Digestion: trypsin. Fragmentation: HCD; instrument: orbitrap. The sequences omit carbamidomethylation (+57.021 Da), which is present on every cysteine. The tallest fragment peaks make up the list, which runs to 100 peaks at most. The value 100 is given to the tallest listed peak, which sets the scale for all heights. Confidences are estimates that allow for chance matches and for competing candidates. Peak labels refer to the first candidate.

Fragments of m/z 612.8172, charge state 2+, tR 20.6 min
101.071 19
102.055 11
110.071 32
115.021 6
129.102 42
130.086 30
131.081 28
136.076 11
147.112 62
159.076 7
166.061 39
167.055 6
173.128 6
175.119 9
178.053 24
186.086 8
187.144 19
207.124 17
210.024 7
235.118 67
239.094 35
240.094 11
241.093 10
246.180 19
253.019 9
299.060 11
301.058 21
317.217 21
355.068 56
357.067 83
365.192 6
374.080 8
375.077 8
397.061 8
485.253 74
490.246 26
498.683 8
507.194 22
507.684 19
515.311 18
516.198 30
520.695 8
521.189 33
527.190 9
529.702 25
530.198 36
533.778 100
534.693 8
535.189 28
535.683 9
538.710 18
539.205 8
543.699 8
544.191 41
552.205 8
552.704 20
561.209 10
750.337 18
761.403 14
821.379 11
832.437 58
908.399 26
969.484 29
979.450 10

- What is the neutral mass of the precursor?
  1223.620 Da, which is the difference m/z − 1.00728 multiplied by 2.

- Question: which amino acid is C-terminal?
  K (lysine).

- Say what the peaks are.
  y1 +K at 147.112; y2 +V at 246.180; y3 +A at 317.217; y7 at 761.403; y8 +A at 832.437; y9 +H at 969.484; y9^2 at 485.253; y10^2 +P at 533.778; b2 +SA at 159.076; b9 at 908.399; b10 +A at 979.450; y1-H2O at 129.102; y1-NH3 at 130.086; a2 at 131.081; immonium E at 102.055; immonium H at 110.071

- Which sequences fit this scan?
  SAPHADSIEAVK (prob. 98%)

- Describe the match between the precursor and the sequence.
  Theoretical m/z = 612.8146, thus error = +4.3 ppm.

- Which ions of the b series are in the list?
  b2, b9 and b10.

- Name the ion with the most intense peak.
  m/z 533.778 corresponds to y10^2, i.e. the last 10 residues (PHADSIEAVK), charge 2+.

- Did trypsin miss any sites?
  None.